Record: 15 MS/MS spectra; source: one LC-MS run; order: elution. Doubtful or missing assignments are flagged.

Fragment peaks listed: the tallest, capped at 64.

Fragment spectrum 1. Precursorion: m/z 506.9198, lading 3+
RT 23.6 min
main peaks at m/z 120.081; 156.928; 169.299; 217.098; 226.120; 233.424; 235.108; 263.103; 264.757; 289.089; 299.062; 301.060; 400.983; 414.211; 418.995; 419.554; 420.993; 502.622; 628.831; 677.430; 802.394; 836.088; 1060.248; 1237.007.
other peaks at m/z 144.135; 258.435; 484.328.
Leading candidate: FDPQTKPDDTNLK (tentative, 60%)
Fragment assignments:
| m/z | ion |
|---|---|
| 120.08 | imm(F) |
| 235.11 | a2+ |
| 263.10 | b2+ |
| 419.55 | y11+++ |
| 628.83 | y11++ |
| 802.39 | y7+ |

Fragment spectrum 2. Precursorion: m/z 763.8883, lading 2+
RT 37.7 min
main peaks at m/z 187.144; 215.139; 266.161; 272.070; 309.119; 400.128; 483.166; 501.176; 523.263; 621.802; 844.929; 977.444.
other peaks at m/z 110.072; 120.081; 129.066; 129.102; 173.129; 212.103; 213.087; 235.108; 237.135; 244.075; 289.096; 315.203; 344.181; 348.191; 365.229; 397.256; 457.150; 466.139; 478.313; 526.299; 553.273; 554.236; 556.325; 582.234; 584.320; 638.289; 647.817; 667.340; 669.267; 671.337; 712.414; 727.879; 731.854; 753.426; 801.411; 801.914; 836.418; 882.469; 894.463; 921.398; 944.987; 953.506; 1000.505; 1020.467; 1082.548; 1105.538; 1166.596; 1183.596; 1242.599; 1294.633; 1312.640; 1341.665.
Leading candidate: TLETEAENLEHLK (firm, 99%)
Fragment assignments:
| m/z | ion |
|---|---|
| 110.07 | imm(H) |
| 129.10 | y1-H2O+ |
| 187.14 | a2+ |
| 215.14 | b2+ |
| 344.18 | b3+ |
| 397.26 | y3+ |
| 526.30 | y4+ |
| 647.82 | y11-H2O++ |
| 753.43 | y6+ |
| 882.47 | y7+ |
| 953.51 | y8+ |
| 1082.55 | y9+ |
| 1183.60 | y10+ |
| 1294.63 | y11-H2O+ |
| 1312.64 | y11+ |

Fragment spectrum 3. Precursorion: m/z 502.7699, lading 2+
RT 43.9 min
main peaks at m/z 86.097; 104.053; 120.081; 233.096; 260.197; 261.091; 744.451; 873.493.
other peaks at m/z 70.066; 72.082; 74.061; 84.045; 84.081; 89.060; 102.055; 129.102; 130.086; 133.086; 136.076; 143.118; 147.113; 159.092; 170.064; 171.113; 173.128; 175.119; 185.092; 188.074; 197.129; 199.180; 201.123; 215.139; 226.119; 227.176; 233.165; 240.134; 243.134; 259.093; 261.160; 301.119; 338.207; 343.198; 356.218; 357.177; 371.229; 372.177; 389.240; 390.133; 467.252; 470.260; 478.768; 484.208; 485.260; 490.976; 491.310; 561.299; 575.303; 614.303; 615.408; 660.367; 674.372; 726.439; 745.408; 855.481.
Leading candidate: MEELLELK (firm, 99%)
Fragment assignments:
| m/z | ion |
|---|---|
| 84.05 | imm(E-H2O) |
| 84.08 | imm(K-NH3) |
| 86.10 | imm(L/I) |
| 102.06 | imm(E) |
| 104.05 | imm(M) |
| 129.10 | y1-H2O+ |
| 130.09 | y1-NH3+ |
| 147.11 | y1+ |
| 199.18 | LL-CO internal |
| 215.14 | EL-CO internal |
| 227.18 | LL internal |
| 233.10 | a2+ |
| 243.13 | EL internal |
| 259.09 | EE internal |
| 260.20 | y2+ |
| 261.09 | b2+ |
| 338.21 | ELL-H2O internal |
| 356.22 | ELL internal |
| 371.23 | y3-H2O+ |
| 372.18 | EEL internal |
| 389.24 | y3+ |
| 390.13 | b3+ |
| 485.26 | EELL internal |
| 615.41 | y5+ |
| 726.44 | y6-H2O+ |
| 744.45 | y6+ |
| 855.48 | y7-H2O+ |
| 873.49 | y7+ |

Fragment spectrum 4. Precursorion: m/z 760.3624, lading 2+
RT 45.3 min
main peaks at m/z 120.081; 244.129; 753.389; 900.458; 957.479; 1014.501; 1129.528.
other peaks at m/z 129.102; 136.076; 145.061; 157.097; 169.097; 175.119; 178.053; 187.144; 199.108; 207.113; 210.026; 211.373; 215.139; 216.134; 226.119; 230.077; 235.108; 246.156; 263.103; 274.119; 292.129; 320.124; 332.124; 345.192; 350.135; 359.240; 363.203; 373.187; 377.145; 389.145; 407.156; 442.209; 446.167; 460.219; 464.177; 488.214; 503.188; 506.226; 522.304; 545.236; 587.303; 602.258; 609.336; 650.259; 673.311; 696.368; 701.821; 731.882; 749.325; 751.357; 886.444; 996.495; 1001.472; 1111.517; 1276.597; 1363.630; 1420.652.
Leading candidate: VGSFDGGFGSSYLAR (firm, 99%)
Fragment assignments:
| m/z | ion |
|---|---|
| 120.08 | imm(F) |
| 129.10 | a2+ |
| 136.08 | imm(Y) |
| 145.06 | GS internal |
| 157.10 | b2+ |
| 175.12 | y1+ |
| 207.11 | SF-CO internal |
| 216.13 | a3+ |
| 226.12 | b3-H2O+ |
| 230.08 | DGG internal |
| 235.11 | SF internal |
| 244.13 | b3+ |
| 246.16 | y2+ |
| 263.10 | FD internal |
| 274.12 | GSF-H2O internal |
| 292.13 | GSF internal |
| 320.12 | FDG internal |
| 332.12 | SFD-H2O internal |
| 350.14 | SFD internal |
| 359.24 | y3+ |
| 373.19 | b4-H2O+ |
| 377.15 | FDGG internal |
| 407.16 | GSFD internal |
| 488.21 | b5-H2O+ |
| 506.23 | b5+ |
| 522.30 | y4+ |
| 545.24 | b6-H2O+ |
| 602.26 | b7-H2O+ |
| 609.34 | y5+ |
| 673.31 | y13-H2O++ |
| 696.37 | y6+ |
| 701.82 | y14-H2O++ |
| 749.33 | b8-H2O+ |
| 751.36 | p-H2O++ |
| 753.39 | y7+ |
| 900.46 | y8+ |
| 957.48 | y9+ |
| 996.50 | y10-H2O+ |
| 1014.50 | y10+ |
| 1111.52 | y11-H2O+ |
| 1129.53 | y11+ |
| 1276.60 | y12+ |
| 1363.63 | y13+ |
| 1420.65 | y14+ |

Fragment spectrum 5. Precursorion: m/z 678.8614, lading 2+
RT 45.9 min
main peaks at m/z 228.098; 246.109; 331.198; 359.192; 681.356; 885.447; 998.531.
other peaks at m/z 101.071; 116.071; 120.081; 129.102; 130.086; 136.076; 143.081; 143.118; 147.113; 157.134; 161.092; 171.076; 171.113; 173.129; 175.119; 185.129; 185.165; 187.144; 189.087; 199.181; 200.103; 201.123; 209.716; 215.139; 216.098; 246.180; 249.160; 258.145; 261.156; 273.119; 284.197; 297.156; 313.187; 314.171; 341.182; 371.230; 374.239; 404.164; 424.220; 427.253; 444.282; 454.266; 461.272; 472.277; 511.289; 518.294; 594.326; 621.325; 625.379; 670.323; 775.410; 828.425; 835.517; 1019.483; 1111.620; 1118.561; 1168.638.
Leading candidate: TSGLLGFYGSQVK (firm, 99%)
Fragment assignments:
| m/z | ion |
|---|---|
| 101.07 | imm(Q) |
| 120.08 | imm(F) |
| 129.10 | y1-H2O+ |
| 130.09 | y1-NH3+ |
| 136.08 | imm(Y) |
| 143.12 | GL-CO internal |
| 147.11 | y1+ |
| 161.09 | a2+ |
| 171.08 | b2-H2O+ |
| 171.11 | GL internal |
| 189.09 | b2+ |
| 216.10 | SQ internal |
| 228.10 | b3-H2O+ |
| 246.11 | b3+ |
| 246.18 | y2+ |
| 258.15 | SGL internal |
| 273.12 | GSQ internal |
| 284.20 | GLL internal |
| 331.20 | a4+ |
| 341.18 | y6++ |
| 359.19 | b4+ |
| 371.23 | SGLL internal |
| 374.24 | y3+ |
| 444.28 | a5+ |
| 454.27 | b5-H2O+ |
| 461.27 | y4+ |
| 472.28 | b5+ |
| 511.29 | b6-H2O+ |
| 518.29 | y5+ |
| 681.36 | y6+ |
| 828.43 | y7+ |
| 885.45 | y8+ |
| 998.53 | y9+ |
| 1111.62 | y10+ |
| 1168.64 | y11+ |

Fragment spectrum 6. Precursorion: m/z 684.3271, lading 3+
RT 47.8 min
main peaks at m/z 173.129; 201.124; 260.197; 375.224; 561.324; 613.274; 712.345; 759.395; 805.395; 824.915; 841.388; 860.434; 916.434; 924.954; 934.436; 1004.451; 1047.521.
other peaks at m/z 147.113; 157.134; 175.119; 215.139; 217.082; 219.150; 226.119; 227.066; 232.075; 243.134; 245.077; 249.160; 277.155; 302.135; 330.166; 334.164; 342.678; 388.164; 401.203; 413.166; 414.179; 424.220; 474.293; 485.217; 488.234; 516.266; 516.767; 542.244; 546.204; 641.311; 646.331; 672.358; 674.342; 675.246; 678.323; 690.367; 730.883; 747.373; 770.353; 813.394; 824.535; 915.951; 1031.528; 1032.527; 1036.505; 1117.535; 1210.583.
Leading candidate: APGVC[+57.0215]QVEYLEDESVDIK (firm, 99%)
Fragment assignments:
| m/z | ion |
|---|---|
| 147.11 | y1+ |
| 215.14 | LE-CO internal |
| 217.08 | ES internal |
| 226.12 | b3+ |
| 227.07 | ED-H2O internal |
| 243.13 | LE internal |
| 245.08 | ED internal |
| 249.16 | YL-CO internal |
| 260.20 | y2+ |
| 277.16 | YL internal |
| 302.14 | SVD internal |
| 375.22 | y3+ |
| 388.16 | VC[+57.0215]Q internal |
| 414.18 | PGVC[+57.0215] internal |
| 474.29 | y4+ |
| 485.22 | b5+ |
| 561.32 | y5+ |
| 613.27 | b6+ |
| 641.31 | PGVC[+57.0215]QV internal |
| 672.36 | y6-H2O+ |
| 678.32 | p-H2O+++ |
| 690.37 | y6+ |
| 712.35 | b7+ |
| 805.40 | y7+ |
| 813.39 | a8+ |
| 841.39 | b8+ |
| 916.43 | y8-H2O+ |
| 934.44 | y8+ |
| 1004.45 | b9+ |
| 1047.52 | y9+ |
| 1117.54 | b10+ |
| 1210.58 | y10+ |

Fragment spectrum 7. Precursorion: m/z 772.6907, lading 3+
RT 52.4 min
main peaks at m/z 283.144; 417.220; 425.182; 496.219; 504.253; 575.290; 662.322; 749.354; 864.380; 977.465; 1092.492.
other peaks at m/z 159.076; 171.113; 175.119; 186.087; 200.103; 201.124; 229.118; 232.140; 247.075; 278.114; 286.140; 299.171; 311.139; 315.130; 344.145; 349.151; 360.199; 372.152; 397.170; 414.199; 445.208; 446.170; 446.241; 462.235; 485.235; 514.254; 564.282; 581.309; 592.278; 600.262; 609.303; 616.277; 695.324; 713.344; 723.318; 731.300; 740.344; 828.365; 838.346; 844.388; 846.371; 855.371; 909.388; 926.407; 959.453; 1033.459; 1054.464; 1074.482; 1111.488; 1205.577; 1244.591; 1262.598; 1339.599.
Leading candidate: FYNALMDAQGIDLDSSASGQGR (firm, 99%)
Fragment assignments:
| m/z | ion |
|---|---|
| 159.08 | SA internal |
| 171.11 | GI internal |
| 175.12 | y1+ |
| 186.09 | NA internal |
| 200.10 | AQ internal |
| 201.12 | ID-CO internal |
| 229.12 | ID internal |
| 232.14 | y2+ |
| 247.08 | MD internal |
| 278.11 | YN internal |
| 283.14 | a2+ |
| 286.14 | GID internal |
| 299.17 | NAL internal |
| 311.14 | b2+ |
| 315.13 | DAQ internal |
| 344.15 | DLD internal |
| 349.15 | YNA internal |
| 360.20 | y3+ |
| 372.15 | DAQG internal |
| 414.20 | QGID internal |
| 417.22 | y4+ |
| 425.18 | b3+ |
| 446.17 | MDAQ internal |
| 462.24 | YNAL internal |
| 496.22 | b4+ |
| 504.25 | y5+ |
| 575.29 | y6+ |
| 581.31 | a5+ |
| 592.28 | b5-NH3+ |
| 609.30 | b5+ |
| 662.32 | y7+ |
| 723.32 | b6-NH3+ |
| 740.34 | b6+ |
| 749.35 | y8+ |
| 838.35 | b7-NH3+ |
| 846.37 | y9-H2O+ |
| 855.37 | b7+ |
| 864.38 | y9+ |
| 909.39 | b8-NH3+ |
| 926.41 | b8+ |
| 959.45 | y10-H2O+ |
| 977.47 | y10+ |
| 1054.46 | b9+ |
| 1074.48 | y11-H2O+ |
| 1092.49 | y11+ |
| 1111.49 | b10+ |
| 1205.58 | y12+ |
| 1244.59 | y13-H2O+ |
| 1262.60 | y13+ |
| 1339.60 | b12+ |

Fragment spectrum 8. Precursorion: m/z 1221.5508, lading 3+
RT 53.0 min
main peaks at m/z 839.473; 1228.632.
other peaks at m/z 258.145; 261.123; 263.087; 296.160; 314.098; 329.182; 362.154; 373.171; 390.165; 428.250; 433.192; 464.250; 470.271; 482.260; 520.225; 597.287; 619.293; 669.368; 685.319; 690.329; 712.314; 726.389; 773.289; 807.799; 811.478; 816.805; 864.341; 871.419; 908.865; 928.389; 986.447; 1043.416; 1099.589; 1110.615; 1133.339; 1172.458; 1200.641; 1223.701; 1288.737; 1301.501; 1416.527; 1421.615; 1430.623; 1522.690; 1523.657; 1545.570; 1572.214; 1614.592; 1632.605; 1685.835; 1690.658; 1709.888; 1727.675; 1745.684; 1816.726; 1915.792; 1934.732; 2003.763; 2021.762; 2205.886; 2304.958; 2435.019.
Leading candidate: RLAEAQGIPYEPPTSVDDTDDEEDESLAVSAVDE (good, 90%)
Fragment assignments:
| m/z | ion |
|---|---|
| 258.15 | AVS internal |
| 261.12 | PY internal |
| 263.09 | y2+ |
| 296.16 | PPT internal |
| 329.18 | AVSA internal |
| 362.15 | y3+ |
| 373.17 | SAVD internal |
| 390.17 | PYE internal |
| 433.19 | y4+ |
| 470.27 | b4+ |
| 482.26 | PPTSV internal |
| 520.23 | y5+ |
| 597.29 | PPTSVD internal |
| 619.29 | y6+ |
| 669.37 | b6+ |
| 685.32 | PYEPPT internal |
| 690.33 | y7+ |
| 726.39 | b7+ |
| 811.48 | a8+ |
| 839.47 | b8+ |
| 1099.59 | b10+ |
| 1200.64 | a11+ |
| 1228.63 | b11+ |
| 1421.62 | b26-H2O++ |
| 1430.62 | b26++ |
| 1522.69 | b28++ |
| 1572.21 | b29++ |
| 1709.89 | b16+ |
| 2435.02 | y23+ |

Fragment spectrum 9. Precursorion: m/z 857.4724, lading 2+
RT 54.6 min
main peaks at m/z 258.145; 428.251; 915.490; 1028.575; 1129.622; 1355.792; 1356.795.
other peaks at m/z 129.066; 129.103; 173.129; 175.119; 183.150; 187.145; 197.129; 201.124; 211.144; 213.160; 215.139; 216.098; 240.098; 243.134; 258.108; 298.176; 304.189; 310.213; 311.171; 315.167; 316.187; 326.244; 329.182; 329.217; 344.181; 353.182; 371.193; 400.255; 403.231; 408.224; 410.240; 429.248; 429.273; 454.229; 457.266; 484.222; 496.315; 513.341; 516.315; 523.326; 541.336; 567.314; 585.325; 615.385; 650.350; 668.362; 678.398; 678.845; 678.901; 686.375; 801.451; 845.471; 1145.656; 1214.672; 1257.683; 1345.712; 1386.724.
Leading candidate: LTLEQTIGGGEVLLDR (firm, 99%)
Fragment assignments:
| m/z | ion |
|---|---|
| 175.12 | y1+ |
| 187.15 | a2+ |
| 197.13 | b2-H2O+ |
| 215.14 | b2+ |
| 310.21 | b3-H2O+ |
| 326.24 | VLL internal |
| 329.18 | TIGG internal |
| 344.18 | TLE internal |
| 353.18 | LEQ-H2O internal |
| 371.19 | LEQ internal |
| 403.23 | y3+ |
| 429.27 | a4+ |
| 457.27 | b4+ |
| 516.32 | y4+ |
| 567.31 | b5-H2O+ |
| 585.33 | b5+ |
| 615.39 | y5+ |
| 668.36 | b6-H2O+ |
| 686.38 | b6+ |
| 801.45 | y7+ |
| 915.49 | y9+ |
| 1028.58 | y10+ |
| 1129.62 | y11+ |
| 1257.68 | y12+ |
| 1386.72 | y13+ |

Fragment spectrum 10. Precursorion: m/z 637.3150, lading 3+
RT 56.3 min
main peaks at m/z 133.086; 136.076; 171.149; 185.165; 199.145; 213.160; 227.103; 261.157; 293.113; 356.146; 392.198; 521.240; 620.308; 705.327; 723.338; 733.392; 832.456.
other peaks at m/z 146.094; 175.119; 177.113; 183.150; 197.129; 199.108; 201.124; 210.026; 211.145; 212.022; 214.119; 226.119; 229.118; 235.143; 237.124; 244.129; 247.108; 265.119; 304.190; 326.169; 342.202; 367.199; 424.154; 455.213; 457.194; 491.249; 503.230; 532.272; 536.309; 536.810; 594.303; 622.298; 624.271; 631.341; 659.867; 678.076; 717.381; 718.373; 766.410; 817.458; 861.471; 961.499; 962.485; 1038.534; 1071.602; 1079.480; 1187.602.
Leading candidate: VVYEMTPEEVIVEMNK (firm, 99%)
Fragment assignments:
| m/z | ion |
|---|---|
| 136.08 | imm(Y) |
| 171.15 | a2+ |
| 185.17 | VI-CO internal |
| 199.11 | TP internal |
| 199.15 | b2+ |
| 201.12 | EV-CO internal |
| 213.16 | VI internal |
| 227.10 | PE internal |
| 229.12 | EV internal |
| 244.13 | y2-NH3+ |
| 261.16 | y2+ |
| 265.12 | YE-CO internal |
| 293.11 | YE internal |
| 342.20 | EVI internal |
| 356.15 | PEE internal |
| 367.20 | y6++ |
| 392.20 | y3+ |
| 424.15 | YEM internal |
| 455.21 | PEEV internal |
| 457.19 | TPEE internal |
| 491.25 | b4+ |
| 503.23 | y4-H2O+ |
| 521.24 | y4+ |
| 594.30 | y10++ |
| 620.31 | y5+ |
| 622.30 | b5+ |
| 705.33 | b6-H2O+ |
| 723.34 | b6+ |
| 733.39 | y6+ |
| 832.46 | y7+ |
| 961.50 | y8+ |
| 1187.60 | y10+ |

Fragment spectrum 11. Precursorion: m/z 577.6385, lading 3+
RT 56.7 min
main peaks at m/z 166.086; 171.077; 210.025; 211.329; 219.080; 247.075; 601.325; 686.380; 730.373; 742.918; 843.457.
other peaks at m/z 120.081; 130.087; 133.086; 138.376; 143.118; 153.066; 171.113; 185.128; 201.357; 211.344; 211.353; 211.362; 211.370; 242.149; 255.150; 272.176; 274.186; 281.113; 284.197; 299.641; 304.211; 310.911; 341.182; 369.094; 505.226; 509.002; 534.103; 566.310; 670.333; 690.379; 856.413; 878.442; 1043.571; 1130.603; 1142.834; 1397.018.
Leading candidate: DMLGLASSLLPKDQDK (firm, 99%)
Fragment assignments:
| m/z | ion |
|---|---|
| 130.09 | y1-NH3+ |
| 143.12 | LG-CO internal |
| 171.11 | LG internal |
| 185.13 | LA internal |
| 219.08 | a2+ |
| 242.15 | GLA internal |
| 247.08 | b2+ |
| 284.20 | LGL internal |
| 341.18 | PKD internal |
| 505.23 | y4+ |
| 601.33 | y11++ |
| 686.38 | y13++ |
| 730.37 | y6+ |
| 742.92 | y14++ |
| 843.46 | y7+ |
| 1043.57 | y9+ |
| 1130.60 | y10+ |

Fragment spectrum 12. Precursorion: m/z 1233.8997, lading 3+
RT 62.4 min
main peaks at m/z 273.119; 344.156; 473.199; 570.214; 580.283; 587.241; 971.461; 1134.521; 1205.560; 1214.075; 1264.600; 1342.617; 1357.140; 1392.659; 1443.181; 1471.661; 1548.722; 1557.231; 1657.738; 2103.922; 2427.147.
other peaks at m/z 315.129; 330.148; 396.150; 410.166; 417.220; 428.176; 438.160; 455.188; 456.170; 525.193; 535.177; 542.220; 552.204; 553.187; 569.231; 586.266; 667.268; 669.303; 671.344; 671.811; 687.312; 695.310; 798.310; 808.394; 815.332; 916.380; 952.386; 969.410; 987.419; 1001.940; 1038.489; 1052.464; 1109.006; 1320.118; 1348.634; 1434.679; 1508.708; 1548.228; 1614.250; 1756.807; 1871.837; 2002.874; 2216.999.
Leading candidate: TGNAENPMTAGQTPLLTMDVWEHAYYLDYQNR (firm, 99%)
Fragment assignments:
| m/z | ion |
|---|---|
| 273.12 | b3+ |
| 315.13 | NAE internal |
| 330.15 | PMT internal |
| 344.16 | b4+ |
| 417.22 | y3+ |
| 455.19 | b5-H2O+ |
| 456.17 | b5-NH3+ |
| 473.20 | b5+ |
| 569.23 | b6-H2O+ |
| 570.21 | b6-NH3+ |
| 580.28 | y4+ |
| 586.27 | PMTAGQ internal |
| 587.24 | b6+ |
| 667.27 | b7-NH3+ |
| 671.34 | PLLTMD internal |
| 671.81 | y10++ |
| 695.31 | y5+ |
| 798.31 | b8-NH3+ |
| 808.39 | y6+ |
| 815.33 | b8+ |
| 916.38 | b9+ |
| 969.41 | b10-H2O+ |
| 971.46 | y7+ |
| 987.42 | b10+ |
| 1001.94 | y15++ |
| 1052.46 | y16++ |
| 1109.01 | y17++ |
| 1134.52 | y8+ |
| 1205.56 | y9+ |
| 1214.08 | y19++ |
| 1264.60 | y20++ |
| 1320.12 | y21-NH3++ |
| 1342.62 | y10+ |
| 1348.63 | y22-NH3++ |
| 1357.14 | y22++ |
| 1392.66 | y23++ |
| 1434.68 | y24-NH3++ |
| 1443.18 | y24++ |
| 1471.66 | y11+ |
| 1508.71 | y25++ |
| 1548.23 | y26-H2O++ |
| 1548.72 | y26-NH3++ |
| 1557.23 | y26++ |
| 1614.25 | y27++ |
| 1657.74 | y12+ |
| 1756.81 | y13+ |
| 1871.84 | y14+ |
| 2002.87 | y15+ |
| 2103.92 | y16+ |
| 2217.00 | y17+ |
| 2427.15 | y19+ |

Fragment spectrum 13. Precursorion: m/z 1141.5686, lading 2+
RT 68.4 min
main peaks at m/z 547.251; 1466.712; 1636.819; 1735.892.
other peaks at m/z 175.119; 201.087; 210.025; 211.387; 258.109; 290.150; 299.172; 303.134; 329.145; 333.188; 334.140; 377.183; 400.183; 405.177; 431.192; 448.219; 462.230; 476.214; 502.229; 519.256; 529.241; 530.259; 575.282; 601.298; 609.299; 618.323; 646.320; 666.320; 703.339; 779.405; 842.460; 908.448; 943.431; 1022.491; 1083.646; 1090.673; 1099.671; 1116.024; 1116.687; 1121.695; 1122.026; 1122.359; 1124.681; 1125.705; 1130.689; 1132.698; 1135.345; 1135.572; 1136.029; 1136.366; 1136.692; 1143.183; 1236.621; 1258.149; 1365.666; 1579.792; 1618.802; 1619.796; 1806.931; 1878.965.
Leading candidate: AGEFAAVGLTETLNELGFETGR (firm, 99%)
Fragment assignments:
| m/z | ion |
|---|---|
| 175.12 | y1+ |
| 258.11 | b3+ |
| 290.15 | FAA internal |
| 299.17 | AAVG internal |
| 333.19 | y3+ |
| 334.14 | GEF internal |
| 377.18 | a4+ |
| 405.18 | b4+ |
| 448.22 | a5+ |
| 462.23 | y4+ |
| 476.21 | b5+ |
| 519.26 | a6+ |
| 529.24 | b6-H2O+ |
| 547.25 | b6+ |
| 609.30 | y5+ |
| 618.32 | a7+ |
| 646.32 | b7+ |
| 666.32 | y6+ |
| 703.34 | b8+ |
| 779.41 | y7+ |
| 908.45 | y8+ |
| 1022.49 | y9+ |
| 1135.57 | y10+ |
| 1236.62 | y11+ |
| 1365.67 | y12+ |
| 1466.71 | y13+ |
| 1579.79 | y14+ |
| 1618.80 | y15-H2O+ |
| 1619.80 | y15-NH3+ |
| 1636.82 | y15+ |
| 1735.89 | y16+ |
| 1806.93 | y17+ |

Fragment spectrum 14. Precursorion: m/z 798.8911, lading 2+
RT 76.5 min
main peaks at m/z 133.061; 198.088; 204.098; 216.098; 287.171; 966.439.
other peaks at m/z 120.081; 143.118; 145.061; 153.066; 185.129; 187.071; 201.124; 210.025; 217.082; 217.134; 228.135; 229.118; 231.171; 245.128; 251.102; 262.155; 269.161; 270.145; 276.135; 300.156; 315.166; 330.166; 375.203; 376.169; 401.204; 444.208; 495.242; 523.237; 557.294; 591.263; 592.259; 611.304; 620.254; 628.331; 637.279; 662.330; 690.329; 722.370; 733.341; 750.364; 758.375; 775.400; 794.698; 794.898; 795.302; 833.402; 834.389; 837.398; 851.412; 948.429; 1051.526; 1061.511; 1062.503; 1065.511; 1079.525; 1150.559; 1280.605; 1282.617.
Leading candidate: GSAVPFMFNLTDLAN (firm, 99%)
Fragment assignments:
| m/z | ion |
|---|---|
| 120.08 | imm(F) |
| 133.06 | y1+ |
| 145.06 | b2+ |
| 185.13 | LA internal |
| 187.07 | y2-NH3+ |
| 198.09 | b3-H2O+ |
| 201.12 | DL-CO internal |
| 204.10 | y2+ |
| 216.10 | b3+ |
| 217.08 | TD internal |
| 217.13 | PF-CO internal |
| 228.14 | NL internal |
| 229.12 | DL internal |
| 245.13 | PF internal |
| 287.17 | a4+ |
| 300.16 | y3-NH3+ |
| 315.17 | b4+ |
| 330.17 | LTD internal |
| 375.20 | FNL internal |
| 376.17 | PFM internal |
| 401.20 | TDLA internal |
| 444.21 | NLTD internal |
| 523.24 | PFMF internal |
| 628.33 | y6-H2O+ |
| 637.28 | PFMFN internal |
| 662.33 | a7+ |
| 690.33 | b7+ |
| 750.36 | PFMFNL internal |
| 837.40 | b8+ |
| 1280.61 | b12+ |
| 1282.62 | y11+ |

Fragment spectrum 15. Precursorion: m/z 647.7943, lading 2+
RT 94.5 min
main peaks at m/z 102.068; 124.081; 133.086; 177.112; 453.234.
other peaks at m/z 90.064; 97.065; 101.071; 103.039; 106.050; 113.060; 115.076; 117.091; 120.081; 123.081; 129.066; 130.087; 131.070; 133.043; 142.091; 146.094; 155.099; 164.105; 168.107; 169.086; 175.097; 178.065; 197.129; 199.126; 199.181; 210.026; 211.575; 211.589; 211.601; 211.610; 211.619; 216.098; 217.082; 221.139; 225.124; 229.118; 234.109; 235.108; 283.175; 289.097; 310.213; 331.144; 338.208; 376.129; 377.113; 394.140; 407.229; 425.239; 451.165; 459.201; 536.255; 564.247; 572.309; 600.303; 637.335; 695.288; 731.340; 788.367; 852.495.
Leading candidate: [-17.0265]-QLIDFMGLC[+57.0215]QS (firm, 99%)
Fragment assignments:
| m/z | ion |
|---|---|
| 101.07 | imm(Q) |
| 106.05 | y1+ |
| 120.08 | imm(F) |
| 133.04 | imm(C(cam)) |
| 197.13 | a2+ |
| 216.10 | y2-H2O+ |
| 217.08 | y2-NH3+ |
| 225.12 | b2+ |
| 234.11 | y2+ |
| 310.21 | a3+ |
| 331.14 | GLC[+57.0215] internal |
| 338.21 | b3+ |
| 376.13 | y3-H2O+ |
| 377.11 | y3-NH3+ |
| 394.14 | y3+ |
| 425.24 | a4+ |
| 451.17 | DFMG internal |
| 453.23 | b4+ |
| 459.20 | GLC[+57.0215]Q internal |
| 564.25 | y5+ |
| 572.31 | a5+ |
| 600.30 | b5+ |
| 695.29 | y6+ |
| 731.34 | b6+ |
| 788.37 | b7+ |

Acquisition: Sample: Synechocystis sp. PCC 6803 substr. GT-I. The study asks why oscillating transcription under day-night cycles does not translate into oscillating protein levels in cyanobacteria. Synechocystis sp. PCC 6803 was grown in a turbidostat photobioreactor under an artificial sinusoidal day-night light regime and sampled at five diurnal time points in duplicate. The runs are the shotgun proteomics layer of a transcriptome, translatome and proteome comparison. Sample details: strain: PCC 6803 substrain GT-I; material: cells; medium: BG-11; setting: turbidostat photobioreactor, artificial day-night light regime, 7% CO2. The proteins had been digested by trypsin. Mass spectrometer Q Exactive HF, fragmentation HCD.